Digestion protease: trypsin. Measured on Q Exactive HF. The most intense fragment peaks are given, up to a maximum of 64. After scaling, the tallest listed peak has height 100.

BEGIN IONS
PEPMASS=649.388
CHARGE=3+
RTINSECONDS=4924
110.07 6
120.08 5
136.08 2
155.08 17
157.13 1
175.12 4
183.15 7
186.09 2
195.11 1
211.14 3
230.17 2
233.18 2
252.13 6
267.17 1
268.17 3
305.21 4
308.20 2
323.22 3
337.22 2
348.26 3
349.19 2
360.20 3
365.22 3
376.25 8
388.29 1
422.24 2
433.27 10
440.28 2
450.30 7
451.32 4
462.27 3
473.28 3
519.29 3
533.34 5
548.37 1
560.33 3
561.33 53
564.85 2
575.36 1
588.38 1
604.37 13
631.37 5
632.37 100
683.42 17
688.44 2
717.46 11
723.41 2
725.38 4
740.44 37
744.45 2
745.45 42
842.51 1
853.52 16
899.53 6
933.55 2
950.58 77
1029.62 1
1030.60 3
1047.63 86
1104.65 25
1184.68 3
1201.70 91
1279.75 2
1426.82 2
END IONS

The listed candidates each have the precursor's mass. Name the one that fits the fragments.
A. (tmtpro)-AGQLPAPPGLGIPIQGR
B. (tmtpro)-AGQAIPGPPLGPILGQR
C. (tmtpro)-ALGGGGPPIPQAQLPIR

Choice B ((tmtpro)-AGQAIPGPPLGPILGQR). b and y ions matched in the spectrum: 11 for A, 17 for B and 2 for C.

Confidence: almost certain, 99%
Ions assigned:
175.12,y1
360.20,y3
473.28,y4
683.42,y6
740.44,y7
853.52,y8
950.58,y9
1047.63,y10
1104.65,y11
1201.70,y12
376.25,b1
433.27,b2
561.33,b3
632.37,b4
745.45,b5
842.51,b6
899.53,b7
723.41,y7-NH3
933.55,y9-NH3
1030.60,y10-NH3
1184.68,y12-NH3
348.26,a1
533.34,a3
604.37,a4
717.46,a5
155.08,int(PG)
183.15,int(IP-CO)
186.09,int(GQ)
195.11,int(PP)
211.14,int(IP)
252.13,int(PGP)
268.17,int(IPG)
308.20,int(PPL)
349.19,int(PGPP)
365.22,int(IPGP)
462.27,int(PGPPL)
519.29,int(PGPPLG)
575.36,int(PPLGPI)
305.21,whole tag